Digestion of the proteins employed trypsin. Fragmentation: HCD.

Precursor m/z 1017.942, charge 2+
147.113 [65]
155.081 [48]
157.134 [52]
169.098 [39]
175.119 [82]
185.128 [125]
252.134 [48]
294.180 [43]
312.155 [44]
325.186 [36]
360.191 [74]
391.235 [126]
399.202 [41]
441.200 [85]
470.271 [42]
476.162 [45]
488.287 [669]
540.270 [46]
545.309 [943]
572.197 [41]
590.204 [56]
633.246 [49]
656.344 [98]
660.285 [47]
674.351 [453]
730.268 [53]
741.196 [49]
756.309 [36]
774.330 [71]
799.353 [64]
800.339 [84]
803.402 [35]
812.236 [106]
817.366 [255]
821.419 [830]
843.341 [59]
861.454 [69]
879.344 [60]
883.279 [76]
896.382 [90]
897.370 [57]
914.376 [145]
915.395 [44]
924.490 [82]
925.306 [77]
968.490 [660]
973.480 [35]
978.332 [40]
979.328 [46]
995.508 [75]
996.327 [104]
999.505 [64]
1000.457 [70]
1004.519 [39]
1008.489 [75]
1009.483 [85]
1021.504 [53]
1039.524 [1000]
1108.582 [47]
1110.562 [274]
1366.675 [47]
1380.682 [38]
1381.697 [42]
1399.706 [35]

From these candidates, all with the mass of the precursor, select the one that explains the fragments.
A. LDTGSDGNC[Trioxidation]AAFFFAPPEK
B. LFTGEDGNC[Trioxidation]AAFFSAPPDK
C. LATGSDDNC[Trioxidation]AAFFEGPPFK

C

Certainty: 90%
Peak assignments: y1 at 147.113, GP internal at 155.081, a2 at 157.134, b2 at 185.128, GPP internal at 252.134, y2 at 294.180, b4-H2O at 325.186, y3 at 391.235, GPPF internal at 399.202, y4 at 488.287, y5 at 545.309, y6-H2O at 656.344, b7 at 660.285, y6 at 674.351, b8-H2O at 756.309, b8 at 774.330, y7-H2O at 803.402, y7 at 821.419, y8 at 968.490, b10-NH3 at 979.328, y9-H2O at 1021.504, y9 at 1039.524, y10 at 1110.562